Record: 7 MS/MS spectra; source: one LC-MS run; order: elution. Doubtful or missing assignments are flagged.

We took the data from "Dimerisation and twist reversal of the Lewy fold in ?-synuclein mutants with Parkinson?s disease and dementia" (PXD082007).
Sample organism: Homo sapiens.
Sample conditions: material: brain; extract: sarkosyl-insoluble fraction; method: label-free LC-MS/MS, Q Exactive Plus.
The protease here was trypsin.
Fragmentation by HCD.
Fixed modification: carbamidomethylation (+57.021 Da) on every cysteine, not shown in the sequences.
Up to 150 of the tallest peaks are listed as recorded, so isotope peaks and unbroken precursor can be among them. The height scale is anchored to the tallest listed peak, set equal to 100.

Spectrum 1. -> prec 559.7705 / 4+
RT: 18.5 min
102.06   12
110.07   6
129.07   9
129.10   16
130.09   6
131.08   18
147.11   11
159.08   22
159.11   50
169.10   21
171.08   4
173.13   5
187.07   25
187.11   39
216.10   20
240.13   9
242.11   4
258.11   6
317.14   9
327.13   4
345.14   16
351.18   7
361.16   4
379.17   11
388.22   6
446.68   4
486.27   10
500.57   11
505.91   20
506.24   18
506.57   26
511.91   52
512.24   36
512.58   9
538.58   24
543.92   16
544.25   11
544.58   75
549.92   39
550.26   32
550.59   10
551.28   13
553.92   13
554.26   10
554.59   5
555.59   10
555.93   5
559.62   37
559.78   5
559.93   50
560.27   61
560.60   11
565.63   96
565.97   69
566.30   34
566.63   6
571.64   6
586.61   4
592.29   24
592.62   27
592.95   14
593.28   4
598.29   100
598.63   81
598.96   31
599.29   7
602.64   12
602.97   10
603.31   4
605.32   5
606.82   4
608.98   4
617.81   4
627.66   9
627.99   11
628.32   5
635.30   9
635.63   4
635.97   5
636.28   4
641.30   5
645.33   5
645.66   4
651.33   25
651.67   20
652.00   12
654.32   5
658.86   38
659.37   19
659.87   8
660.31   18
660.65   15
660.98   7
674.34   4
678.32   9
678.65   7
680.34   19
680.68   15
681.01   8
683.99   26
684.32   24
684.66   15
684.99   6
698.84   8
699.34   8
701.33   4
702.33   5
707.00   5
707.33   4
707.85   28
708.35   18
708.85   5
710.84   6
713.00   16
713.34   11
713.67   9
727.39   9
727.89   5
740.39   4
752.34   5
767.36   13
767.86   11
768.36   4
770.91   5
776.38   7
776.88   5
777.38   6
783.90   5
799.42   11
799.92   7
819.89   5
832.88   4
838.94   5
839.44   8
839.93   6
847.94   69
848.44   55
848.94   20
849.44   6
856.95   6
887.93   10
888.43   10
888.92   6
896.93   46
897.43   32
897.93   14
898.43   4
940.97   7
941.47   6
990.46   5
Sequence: VSAGEPGSHPS(ph)PAPRRSPAGNK - tentative, 60%; VSAGEPGSHPSPAPRRS(ph)PAGNK - speculative, 35%
Localization is not certain.
Protein match: FERM, ARHGEF and pleckstrin domain-containing protein 1 (FARP1, Q9Y4F1)
Location: 417-438
Taxon: Homo sapiens
Measured neutral mass: 2235.053 Da
Marked peaks (first sequence): y17-H3PO4++ 847.94 | y17-H3PO4++ M+1 848.44 | a2 159.11 | y17++ 896.93 | b2 187.11 | y13-H3PO4++ 658.86 | y17++ M+1 897.43 | y13++ 707.85 | y20+++ 683.99 | GE internal 187.07 | y20+++ M+1 684.32 | SA internal 159.08 | b2-H2O 169.10 | y17-H3PO4++ M+2 848.94 | SAG internal 216.10 | y13-H3PO4++ M+1 659.37 | y2++ 131.08 | y13++ M+1 708.35 | y19+++ 660.31 | y21+++ 713.00 | SAGE internal 345.14 | y1-H2O 129.10 | y19+++ M+1 660.65 | y20+++ M+2 684.66 | y17++ M+2 897.93 | imm(E) 102.06 | y1 147.11 | y21+++ M+1 713.34 | y16-H3PO4++ 799.42 | PGSH internal 379.17 | y5 486.27 | y17-H2O++ 887.93 | y17-H2O++ M+1 888.43 | AG internal 129.07 | y21+++ M+2 713.67 | b3-H2O 240.13 | y14-H3PO4++ 727.39 | y13-H3PO4++ M+2 659.87 | y13-H2O++ 698.84 | y13-H2O++ M+1 699.34 | y19+++ M+2 660.98 | y14++ 776.38 | y16-H3PO4++ M+1 799.92 | AGE internal 258.11 | y20+++ M+3 684.99 | y1-NH3 130.09 | imm(H) 110.07 | y17-H3PO4++ M+3 849.44 | y13++ M+2 708.85 | y14-H3PO4++ M+1 727.89 | y15-H3PO4++ 770.91 | y15++ 819.89 | PGS internal 242.11 | y17++ M+3 898.43

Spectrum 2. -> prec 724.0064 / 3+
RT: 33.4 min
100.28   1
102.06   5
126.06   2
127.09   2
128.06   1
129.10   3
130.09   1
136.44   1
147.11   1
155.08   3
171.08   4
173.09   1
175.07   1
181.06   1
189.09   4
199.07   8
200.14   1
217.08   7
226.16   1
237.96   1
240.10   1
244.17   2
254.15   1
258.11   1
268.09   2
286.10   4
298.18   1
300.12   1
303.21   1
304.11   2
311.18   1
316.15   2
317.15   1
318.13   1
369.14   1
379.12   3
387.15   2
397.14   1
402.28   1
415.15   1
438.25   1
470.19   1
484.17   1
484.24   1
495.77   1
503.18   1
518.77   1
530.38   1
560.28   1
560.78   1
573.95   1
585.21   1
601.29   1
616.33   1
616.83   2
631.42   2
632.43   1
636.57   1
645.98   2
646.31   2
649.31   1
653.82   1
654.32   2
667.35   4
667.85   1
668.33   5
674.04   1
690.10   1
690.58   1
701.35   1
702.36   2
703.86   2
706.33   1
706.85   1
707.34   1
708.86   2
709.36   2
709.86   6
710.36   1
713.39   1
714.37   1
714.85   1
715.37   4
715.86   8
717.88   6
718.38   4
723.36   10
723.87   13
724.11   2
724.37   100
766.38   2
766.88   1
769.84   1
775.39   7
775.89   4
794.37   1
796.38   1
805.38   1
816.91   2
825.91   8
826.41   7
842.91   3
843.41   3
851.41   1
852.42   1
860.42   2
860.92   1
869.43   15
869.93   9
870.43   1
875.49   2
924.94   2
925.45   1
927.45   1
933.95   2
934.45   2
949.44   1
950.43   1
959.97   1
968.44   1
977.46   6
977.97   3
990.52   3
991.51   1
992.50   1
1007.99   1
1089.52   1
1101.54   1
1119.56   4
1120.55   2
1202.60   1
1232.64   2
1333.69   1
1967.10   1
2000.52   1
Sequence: ESSESTN(deam)TTIEDEDTKVRK - firm, 99%
PTMs: deamidation on N7
Bond coverage: 16 of 18
Protein match: Calcium/calmodulin-dependent protein kinase type II subunit alpha (CAMK2A, Q9UQM7)
Location: 329-347
Taxon: Homo sapiens
Measured neutral mass: 2168.997 Da
Marked peaks: y15++ 869.43 | y15++ M+1 869.93 | y14++ 825.91 | b2-H2O 199.07 | y13++ 775.39 | b2 217.08 | y14++ M+1 826.41 | y17++ 977.46 | y12++ 717.88 | a1 102.06 | b3-H2O 286.10 | y11++ 667.35 | y9 1119.56 | a2 189.09 | y12++ M+1 718.38 | y13++ M+1 775.89 | y1-H2O 129.10 | y17++ M+1 977.97 | y8 990.52 | y10++ 616.83 | y16-H2O++ 924.94 | y16++ M+1 934.45 | y15-H2O++ 860.42 | y13-H2O++ 766.38 | y5 631.42 | y7 875.49 | y14-H2O++ 816.91 | y16++ 933.95 | y10 1232.64 | b3 304.11 | y12-H2O++ 708.86 | b4-H2O 415.15 | y7++ 438.25 | EST-H2O internal 300.12 | y9++ 560.28 | y9++ M+1 560.78 | y3 402.28 | y16-H2O++ M+1 925.45 | y8++ 495.77 | y11 1333.69 | y1 147.11 | y2 303.21 | y13-H2O++ M+1 766.88 | y5 M+1 632.43 | y15-H2O++ M+1 860.92 | EST internal 318.13 | y15++ M+2 870.43 | y9-H2O 1101.54 | y4 530.38 | y1-NH3 130.09 | SS internal 175.07

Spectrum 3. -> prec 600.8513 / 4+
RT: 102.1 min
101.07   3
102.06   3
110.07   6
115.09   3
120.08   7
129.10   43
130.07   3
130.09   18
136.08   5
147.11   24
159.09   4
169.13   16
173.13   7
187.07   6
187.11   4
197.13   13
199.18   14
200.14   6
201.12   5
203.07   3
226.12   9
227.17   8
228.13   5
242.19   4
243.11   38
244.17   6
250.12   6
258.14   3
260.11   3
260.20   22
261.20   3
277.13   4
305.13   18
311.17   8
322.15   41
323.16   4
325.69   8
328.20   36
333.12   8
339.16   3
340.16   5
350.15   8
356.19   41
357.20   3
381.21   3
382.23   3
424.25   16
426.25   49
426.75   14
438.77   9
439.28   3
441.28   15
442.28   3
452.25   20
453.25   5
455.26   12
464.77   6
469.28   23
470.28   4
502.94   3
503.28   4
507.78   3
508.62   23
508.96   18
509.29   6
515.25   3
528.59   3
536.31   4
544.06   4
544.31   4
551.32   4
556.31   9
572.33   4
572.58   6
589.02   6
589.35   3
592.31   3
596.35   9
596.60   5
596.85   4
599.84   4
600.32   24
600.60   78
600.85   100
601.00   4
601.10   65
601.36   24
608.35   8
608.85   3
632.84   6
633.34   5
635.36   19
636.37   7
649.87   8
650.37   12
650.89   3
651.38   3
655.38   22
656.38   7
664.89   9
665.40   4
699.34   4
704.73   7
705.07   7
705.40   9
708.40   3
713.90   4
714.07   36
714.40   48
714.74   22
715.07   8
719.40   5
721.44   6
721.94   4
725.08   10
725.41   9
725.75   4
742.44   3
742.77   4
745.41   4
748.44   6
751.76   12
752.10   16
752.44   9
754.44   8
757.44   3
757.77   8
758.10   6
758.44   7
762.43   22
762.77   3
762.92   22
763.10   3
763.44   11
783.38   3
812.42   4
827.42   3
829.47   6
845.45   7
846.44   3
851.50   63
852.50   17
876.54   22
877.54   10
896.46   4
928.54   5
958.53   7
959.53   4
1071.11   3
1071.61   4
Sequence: ILHRDLKPQNLLINERGELK via the M+1 peak - firm, 99%
PTMs: none
Bond coverage: 13 of 19
Protein match: Cyclin-dependent kinase 18 (CDK18, Q07002)
Location: 261-280
Taxon: Homo sapiens
Measured neutral mass: 2399.376 Da (M+1 peak)
Marked peaks: precursor++++ M+1 600.85 | precursor++++ 600.60 | precursor++++ M+2 601.10 | b18+++ M+1 714.40 | y1-H2O 129.10 | QNL internal 356.19 | b18+++ 714.07 | precursor++++ M+3 601.36 | y1 147.11 | QNLL internal 469.28 | y13+++ 508.62 | y2 260.20 | y13++ 762.43 | b18+++ M+2 714.74 | b7 876.54 | b5 635.36 | y1-NH3 130.09 | y13+++ M+1 508.96 | b19+++ M+1 752.10 | a2 199.18 | y11++ M+1 650.37 | b19+++ 751.76 | b7 M+1 877.54 | y18+++ 725.08 | y18+++ M+1 725.41 | b19+++ M+2 752.44 | b7++ 438.77 | b11++ 664.89 | precursor-NH3++++ 596.35 | b10++ 608.35 | y11++ 649.87 | b2 227.17 | b18+++ M+3 715.07 | y7 845.45 | b5 M+1 636.37 | y8 958.53 | imm(H) 110.07 | b6 748.44 | b12++ 721.44 | y13+++ M+2 509.29 | y15+++ 589.02 | y19++++ M+1 572.58 | PQN internal 340.16 | precursor-NH3++++ M+1 596.60 | b12++ M+1 721.94 | y19++++ 572.33 | b9++ 551.32 | y18+++ M+2 725.75 | b11++ M+1 665.40 | precursor-NH3++++ M+2 596.85 | y18++++ M+1 544.31 | y9++ 536.31 | y8 M+1 959.53 | y2-H2O 242.19 | y12++ 713.90 | QNLL internal M+1 470.28 | y18++++ 544.06 | b7++ M+1 439.28 | imm(E) 102.06 | y15+++ M+1 589.35 | b10++ M+1 608.85 | QNL internal M+1 357.20 | y2 M+1 261.20 | imm(Q) 101.07

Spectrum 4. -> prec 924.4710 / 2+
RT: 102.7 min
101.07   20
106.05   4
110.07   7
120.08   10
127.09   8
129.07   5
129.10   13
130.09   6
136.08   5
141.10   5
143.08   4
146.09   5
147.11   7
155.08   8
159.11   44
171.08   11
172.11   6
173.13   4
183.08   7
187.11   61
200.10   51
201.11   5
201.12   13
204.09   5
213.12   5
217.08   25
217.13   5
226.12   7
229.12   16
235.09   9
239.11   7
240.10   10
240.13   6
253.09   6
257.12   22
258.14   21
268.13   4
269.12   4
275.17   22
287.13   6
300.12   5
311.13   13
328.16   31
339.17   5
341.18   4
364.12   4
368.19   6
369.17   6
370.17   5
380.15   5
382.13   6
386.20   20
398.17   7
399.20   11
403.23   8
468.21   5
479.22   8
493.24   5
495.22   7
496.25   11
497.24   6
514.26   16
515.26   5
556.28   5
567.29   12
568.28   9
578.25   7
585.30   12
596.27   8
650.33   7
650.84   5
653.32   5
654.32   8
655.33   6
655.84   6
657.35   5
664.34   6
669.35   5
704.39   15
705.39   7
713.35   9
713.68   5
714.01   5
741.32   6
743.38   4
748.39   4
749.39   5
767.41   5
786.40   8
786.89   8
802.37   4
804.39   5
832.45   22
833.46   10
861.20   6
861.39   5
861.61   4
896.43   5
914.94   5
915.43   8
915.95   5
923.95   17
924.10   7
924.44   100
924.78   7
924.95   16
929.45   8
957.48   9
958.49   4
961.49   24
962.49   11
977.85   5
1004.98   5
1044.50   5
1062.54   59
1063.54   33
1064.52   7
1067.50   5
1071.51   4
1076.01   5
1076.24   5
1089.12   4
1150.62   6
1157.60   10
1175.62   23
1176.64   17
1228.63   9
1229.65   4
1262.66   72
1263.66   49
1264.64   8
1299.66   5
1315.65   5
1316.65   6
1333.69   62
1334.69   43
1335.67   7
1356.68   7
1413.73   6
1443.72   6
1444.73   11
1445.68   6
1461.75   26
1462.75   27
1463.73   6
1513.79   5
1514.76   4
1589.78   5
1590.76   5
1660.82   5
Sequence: SVAQQASLTEQRLTVES via the M+1 peak - good, 90%
PTMs: none
Bond coverage: 14 of 16
Protein match: Rap1 GTPase-GDP dissociation stimulator 1 (RAP1GDS1, P52306)
Location: 591-607
Taxon: Homo sapiens
Measured neutral mass: 1846.927 Da (M+1 peak)
Marked peaks: y11 1262.66 | y12 1333.69 | b2 187.11 | y9 1062.54 | AQ internal 200.10 | y11 M+1 1263.66 | a2 159.11 | y12 M+1 1334.69 | y9 M+1 1063.54 | AQQ internal 328.16 | y13 M+1 1462.75 | y13 1461.75 | y2-H2O 217.08 | y8 961.49 | y10 1175.62 | QQ internal 257.12 | y7 832.45 | b3 258.14 | imm(Q) 101.07 | b4 386.20 | VE internal 229.12 | b5 514.26 | y6 704.39 | SL internal 201.12 | b6 585.30 | b6-H2O 567.29 | AQQA internal 399.20 | b5-H2O 496.25 | y13-NH3 1444.73 | y7 M+1 833.46 | y2 235.09 | b7-H2O 654.32 | y14-H2O++ 786.40 | y6 M+1 705.39 | b12++ 650.33 | b4-H2O 368.19 | AQ-CO internal 172.11 | QAS internal 287.13 | b4-NH3 369.17 | b5-NH3 497.24 | b3-H2O 240.13 | b8-H2O 767.41 | AQ internal M+1 201.11 | b12 1299.66 | b5 M+1 515.26 | b14 1513.79 | SL-CO internal 173.13 | b14-H2O++ 748.39 | y1 106.05 | QAS-H2O internal 269.12

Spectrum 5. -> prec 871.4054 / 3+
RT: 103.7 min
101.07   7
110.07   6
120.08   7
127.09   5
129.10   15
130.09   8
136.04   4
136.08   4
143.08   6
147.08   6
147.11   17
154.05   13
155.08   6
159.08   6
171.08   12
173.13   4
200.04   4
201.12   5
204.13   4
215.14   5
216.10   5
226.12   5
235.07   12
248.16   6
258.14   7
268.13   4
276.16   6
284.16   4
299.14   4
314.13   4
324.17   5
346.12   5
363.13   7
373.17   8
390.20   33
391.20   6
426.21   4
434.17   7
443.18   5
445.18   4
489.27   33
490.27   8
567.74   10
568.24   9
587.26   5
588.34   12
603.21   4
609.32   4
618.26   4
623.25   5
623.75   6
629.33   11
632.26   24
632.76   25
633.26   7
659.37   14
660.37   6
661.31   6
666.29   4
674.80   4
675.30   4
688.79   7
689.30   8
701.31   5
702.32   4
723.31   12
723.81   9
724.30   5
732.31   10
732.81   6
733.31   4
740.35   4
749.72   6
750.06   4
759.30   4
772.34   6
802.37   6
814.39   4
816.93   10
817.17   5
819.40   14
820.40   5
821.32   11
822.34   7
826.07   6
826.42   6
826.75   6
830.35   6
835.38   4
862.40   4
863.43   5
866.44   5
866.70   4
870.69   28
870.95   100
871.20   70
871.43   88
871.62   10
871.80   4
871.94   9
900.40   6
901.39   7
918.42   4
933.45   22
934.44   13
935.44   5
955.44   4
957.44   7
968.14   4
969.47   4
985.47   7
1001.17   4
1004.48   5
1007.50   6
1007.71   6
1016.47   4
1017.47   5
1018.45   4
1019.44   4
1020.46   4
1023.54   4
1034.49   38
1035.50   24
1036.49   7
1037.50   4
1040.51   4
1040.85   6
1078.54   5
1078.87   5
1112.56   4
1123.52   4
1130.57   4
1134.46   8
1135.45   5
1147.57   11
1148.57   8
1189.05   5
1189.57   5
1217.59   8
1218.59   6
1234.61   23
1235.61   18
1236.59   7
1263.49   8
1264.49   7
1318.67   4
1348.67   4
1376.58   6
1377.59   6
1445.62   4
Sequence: SM(ox)QAARCPTDELSLTNCAVVNEK via the M+2 peak - firm, 99%
PTMs: oxidation on M2
Bond coverage: 18 of 22
Protein match: Vesicle-fusing ATPase (NSF, P46459)
Location: 5-27
Taxon: Homo sapiens
Measured neutral mass: 2611.194 Da (M+2 peak)
Marked peaks: y9 1034.49 | y3 390.20 | y4 489.27 | b11++ M+1 632.76 | b11++ 632.26 | y9 M+1 1035.50 | y11 1234.61 | y8 933.45 | y11 M+1 1235.61 | y1 147.11 | y1-H2O 129.10 | y6 659.37 | y7 819.40 | y8 M+1 934.44 | b2-CH4SO 171.08 | b2 235.07 | y5 588.34 | b13-H2O++ 723.31 | y10 1147.57 | b13++ 732.31 | b10++ 567.74 | b13-H2O++ M+1 723.81 | b10++ M+1 568.24 | y10 M+1 1148.57 | b10 1134.46 | y1-NH3 130.09 | y11-NH3 1217.59 | b12++ M+1 689.30 | b11 1263.49 | y4 M+1 490.27 | y3-NH3 373.17 | b3 363.13 | imm(Q) 101.07 | b4 434.17 | b11++ M+2 633.26 | b12++ 688.79 | y2-H2O 258.14 | b11 M+1 1264.49 | AA internal 143.08 | b6 661.31 | b12 1376.58 | y7-NH3 802.37 | b12 M+1 1377.59 | y6 M+1 660.37 | y3 M+1 391.20 | b13++ M+1 732.81 | y2 276.16 | y11-NH3 M+1 1218.59 | b11-NH3++ 623.75 | LS internal 201.12 | NCA internal 346.12 | PTDE internal 443.18 | b11-H2O++ 623.25 | y9-NH3 1017.47 | y8 M+2 935.44 | LT internal 215.14 | TN internal 216.10 | b13-H2O 1445.62 | b9-CH4SO 955.44 | b3-CH4SO 299.14 | b9 1019.44 | LS-CO internal 173.13 | y9-H2O 1016.47 | NCAV internal 445.18 | PTD internal 314.13 | b13++ M+2 733.31

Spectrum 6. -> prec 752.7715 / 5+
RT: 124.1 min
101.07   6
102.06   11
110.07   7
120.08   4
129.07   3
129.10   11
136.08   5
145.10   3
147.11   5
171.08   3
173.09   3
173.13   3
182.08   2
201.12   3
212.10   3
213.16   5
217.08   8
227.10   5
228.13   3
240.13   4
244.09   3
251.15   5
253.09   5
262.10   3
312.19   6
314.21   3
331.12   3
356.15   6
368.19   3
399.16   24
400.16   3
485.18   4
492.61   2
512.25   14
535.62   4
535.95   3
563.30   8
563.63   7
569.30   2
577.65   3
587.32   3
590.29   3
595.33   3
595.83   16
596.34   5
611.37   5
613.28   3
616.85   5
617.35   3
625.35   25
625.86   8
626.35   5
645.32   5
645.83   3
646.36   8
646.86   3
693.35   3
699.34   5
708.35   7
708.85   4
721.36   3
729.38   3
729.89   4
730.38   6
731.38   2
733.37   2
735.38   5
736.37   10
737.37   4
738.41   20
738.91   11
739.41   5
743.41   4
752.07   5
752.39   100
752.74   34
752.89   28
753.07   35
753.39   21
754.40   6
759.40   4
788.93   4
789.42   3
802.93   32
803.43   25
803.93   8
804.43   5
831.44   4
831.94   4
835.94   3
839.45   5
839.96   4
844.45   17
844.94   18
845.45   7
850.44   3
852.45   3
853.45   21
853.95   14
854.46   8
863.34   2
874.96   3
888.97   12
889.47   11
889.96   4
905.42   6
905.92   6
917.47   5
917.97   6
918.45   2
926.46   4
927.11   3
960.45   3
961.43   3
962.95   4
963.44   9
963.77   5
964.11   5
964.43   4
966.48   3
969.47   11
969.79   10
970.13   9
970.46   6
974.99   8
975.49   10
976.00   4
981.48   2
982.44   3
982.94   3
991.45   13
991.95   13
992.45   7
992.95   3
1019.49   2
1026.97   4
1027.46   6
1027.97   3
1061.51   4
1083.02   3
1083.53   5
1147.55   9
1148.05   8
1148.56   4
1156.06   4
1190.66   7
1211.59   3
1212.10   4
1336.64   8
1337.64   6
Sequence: unidentified
Measured neutral mass: 3758.821 Da

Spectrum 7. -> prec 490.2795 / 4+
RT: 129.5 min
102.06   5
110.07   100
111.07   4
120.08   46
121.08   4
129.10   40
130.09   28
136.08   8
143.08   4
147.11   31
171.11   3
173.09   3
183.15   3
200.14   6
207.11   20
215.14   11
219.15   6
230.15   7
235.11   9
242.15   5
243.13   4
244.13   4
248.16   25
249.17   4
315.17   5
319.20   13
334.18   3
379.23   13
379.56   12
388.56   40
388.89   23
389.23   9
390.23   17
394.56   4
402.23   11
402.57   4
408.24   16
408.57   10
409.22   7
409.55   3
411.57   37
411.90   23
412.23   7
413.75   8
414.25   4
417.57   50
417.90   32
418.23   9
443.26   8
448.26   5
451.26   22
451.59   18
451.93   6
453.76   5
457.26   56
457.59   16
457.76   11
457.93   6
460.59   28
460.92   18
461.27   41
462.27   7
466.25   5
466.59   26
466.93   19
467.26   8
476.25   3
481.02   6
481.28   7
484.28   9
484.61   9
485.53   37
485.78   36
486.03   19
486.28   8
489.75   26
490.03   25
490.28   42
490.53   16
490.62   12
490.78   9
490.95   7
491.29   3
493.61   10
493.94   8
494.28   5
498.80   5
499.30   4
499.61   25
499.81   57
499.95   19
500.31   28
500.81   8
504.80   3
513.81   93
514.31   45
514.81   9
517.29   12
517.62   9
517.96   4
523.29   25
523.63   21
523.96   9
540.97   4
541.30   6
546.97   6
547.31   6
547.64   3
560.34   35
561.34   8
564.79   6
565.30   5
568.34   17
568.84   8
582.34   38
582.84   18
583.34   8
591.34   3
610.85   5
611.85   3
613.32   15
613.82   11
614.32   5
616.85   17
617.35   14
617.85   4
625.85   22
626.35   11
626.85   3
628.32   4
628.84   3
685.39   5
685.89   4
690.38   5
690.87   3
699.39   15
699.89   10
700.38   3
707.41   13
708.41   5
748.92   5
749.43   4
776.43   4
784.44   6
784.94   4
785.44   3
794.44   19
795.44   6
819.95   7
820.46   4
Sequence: ARLRSLESLHSFVAAATK via the M+1 peak - firm, 99%
PTMs: none
Bond coverage: 11 of 17
Protein match: Plectin (PLEC, Q15149)
Location: 747-764
Taxon: Homo sapiens
Measured neutral mass: 1957.089 Da (M+1 peak)
Marked peaks: imm(H) 110.07 | b9++ 513.81 | b8++ 457.26 | b11+++ 417.57 | imm(F) 120.08 | b9++ M+1 514.31 | precursor++++ M+1 490.28 | y5 461.27 | y1-H2O 129.10 | b10+++ 388.56 | b10++ 582.34 | precursor-H2O++++ 485.53 | precursor-NH3++++ 485.78 | y6 560.34 | b11+++ M+1 417.90 | y1 147.11 | y1-NH3 130.09 | b12+++ 466.59 | y2 248.16 | precursor++++ 490.03 | b14+++ 523.29 | b13+++ 499.61 | b10+++ M+1 388.89 | b11++ 625.85 | b14+++ M+1 523.63 | SF-CO internal 207.11 | b13+++ M+1 499.95 | b12+++ M+1 466.93 | precursor-NH3++++ M+1 486.03 | y8 794.44 | b10++ M+1 582.84 | b11-H2O++ 616.85 | y4 390.23 | b12++ 699.39 | b11-H2O++ M+1 617.35 | y7 707.41 | y3 319.20 | LE-CO internal 215.14 | b8++ M+1 457.76 | b11++ M+1 626.35 | b12++ M+1 699.89 | b10+++ M+2 389.23 | b9++ M+2 514.81 | b11+++ M+2 418.23 | SF internal 235.11 | b14+++ M+2 523.96 | y6 M+1 561.34 | y5-H2O 443.26 | precursor-NH3++++ M+2 486.28 | b7++ 413.75 | b12+++ M+2 467.26 | b10++ M+2 583.34 | y2-H2O 230.15 | y5 M+1 462.27 | b15++ 819.95 | b14++ 784.44 | b15+++ 546.97 | y8 M+1 795.44 | b15+++ M+1 547.31 | b8-H2O++ 448.26 | y7-NH3 690.38 | AAAT internal 315.17 | imm(E) 102.06 | y7 M+1 708.41 | VAA internal 242.15 | y9++ 466.25 | b13++ 748.92 | LE internal 243.13 | b13++ M+1 749.43 | imm(F) M+1 121.08 | b15++ M+1 820.46 | imm(H) M+1 111.07 | AAT internal 244.13 | b11-H2O++ M+2 617.85 | AA internal 143.08 | y2 M+1 249.17 | b7++ M+1 414.25 | y8-H2O 776.43 | SFV internal 334.18 | b15+++ M+2 547.64 | b11++ M+2 626.85 | AT internal 173.09 | VA internal 171.11 | b9-H2O++ 504.80